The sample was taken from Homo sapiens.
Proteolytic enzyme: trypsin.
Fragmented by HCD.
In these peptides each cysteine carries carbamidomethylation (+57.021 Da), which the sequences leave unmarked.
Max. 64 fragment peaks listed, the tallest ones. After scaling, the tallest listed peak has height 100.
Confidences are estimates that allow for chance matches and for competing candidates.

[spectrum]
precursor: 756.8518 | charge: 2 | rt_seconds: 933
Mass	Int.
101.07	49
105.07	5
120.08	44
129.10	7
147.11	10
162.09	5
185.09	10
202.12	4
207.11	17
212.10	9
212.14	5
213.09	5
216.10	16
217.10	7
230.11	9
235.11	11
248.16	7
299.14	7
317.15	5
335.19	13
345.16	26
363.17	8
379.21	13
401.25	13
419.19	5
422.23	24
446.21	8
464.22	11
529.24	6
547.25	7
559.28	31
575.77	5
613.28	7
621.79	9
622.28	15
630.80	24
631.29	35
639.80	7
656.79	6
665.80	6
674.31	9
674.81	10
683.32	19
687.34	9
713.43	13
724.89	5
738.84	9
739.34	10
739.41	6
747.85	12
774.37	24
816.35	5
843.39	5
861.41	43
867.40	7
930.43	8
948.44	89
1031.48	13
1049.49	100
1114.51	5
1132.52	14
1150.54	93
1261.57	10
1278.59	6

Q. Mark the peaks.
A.
101.07,imm(Q)
120.08,imm(F)
129.10,y1-H2O
147.11,y1
202.12,internal QT-CO
207.11,a2
212.10,internal QT-H2O
216.10,internal SQ
217.10,b2-H2O
230.11,internal QT
235.11,b2
248.16,y2
299.14,internal SQT-H2O
317.15,internal SQT
335.19,y3
345.16,b3-H2O
363.17,b3
422.23,y4
446.21,b4-H2O
464.22,b4
547.25,b5-H2O
559.28,y5
575.77,y11++
630.80,y12-H2O++
631.29,y12-NH3++
639.80,y12++
674.31,y13-H2O++
674.81,y13-NH3++
683.32,y13++
687.34,y6
747.85,parent-H2O++
774.37,y7
843.39,y8-H2O
861.41,y8
930.43,y9-H2O
948.44,y9
1031.48,y10-H2O
1049.49,y10
1132.52,y11-H2O
1150.54,y11
1261.57,y12-NH3
1278.59,y12

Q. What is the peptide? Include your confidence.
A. FSQTTSSSQHSSTK (confident, 99%)

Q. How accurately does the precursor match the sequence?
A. Theory gives m/z 756.8499; the error is then +2.5 ppm.